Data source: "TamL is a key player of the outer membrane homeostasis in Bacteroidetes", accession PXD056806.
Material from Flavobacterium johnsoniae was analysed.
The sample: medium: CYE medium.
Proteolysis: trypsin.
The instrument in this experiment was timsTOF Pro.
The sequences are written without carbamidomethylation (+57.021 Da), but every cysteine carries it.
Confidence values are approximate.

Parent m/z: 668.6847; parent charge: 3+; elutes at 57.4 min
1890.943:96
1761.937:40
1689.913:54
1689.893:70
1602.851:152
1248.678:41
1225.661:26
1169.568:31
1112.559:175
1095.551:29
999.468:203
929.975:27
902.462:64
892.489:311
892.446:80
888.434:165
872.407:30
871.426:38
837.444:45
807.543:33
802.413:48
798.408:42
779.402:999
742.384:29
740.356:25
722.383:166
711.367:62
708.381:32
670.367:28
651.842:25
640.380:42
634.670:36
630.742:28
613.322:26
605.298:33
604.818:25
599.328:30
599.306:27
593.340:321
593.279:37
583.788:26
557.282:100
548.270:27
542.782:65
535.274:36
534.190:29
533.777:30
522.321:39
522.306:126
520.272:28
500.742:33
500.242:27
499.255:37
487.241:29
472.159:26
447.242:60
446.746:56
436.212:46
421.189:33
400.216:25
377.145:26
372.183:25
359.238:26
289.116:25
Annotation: y3+ at 359.238, y4+ at 522.306, y5+ at 593.340, y6+ at 722.383, y7+ at 779.402, y8+ at 892.489, y8++ at 446.746, y11+ at 1248.678, y14+ at 1602.851, y15+ at 1689.893, y16++ at 902.462, y17+ at 1890.943, b5+ at 499.255, b8+ at 871.426, b8++ at 436.212, b9+ at 999.468, b9++ at 500.242, b10+ at 1112.559, b11+ at 1225.661, b11++ at 613.322, b10-NH3+ at 1095.551, b10-NH3++ at 548.270, b11-NH3++ at 604.818, int SNS at 289.116, int PEKDQL at 711.367, b9++ isotope at 500.742
Top candidate: LSNSPEKDQLIGEAYALR, 99%
Mods: none
Matched intensity: 68%
Bonds covered: 14 of 17
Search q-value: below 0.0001
Protein match: RagB/SusD domain protein (Fjoh_4672, A5FAV5)
Measured neutral mass: 2003.032 Da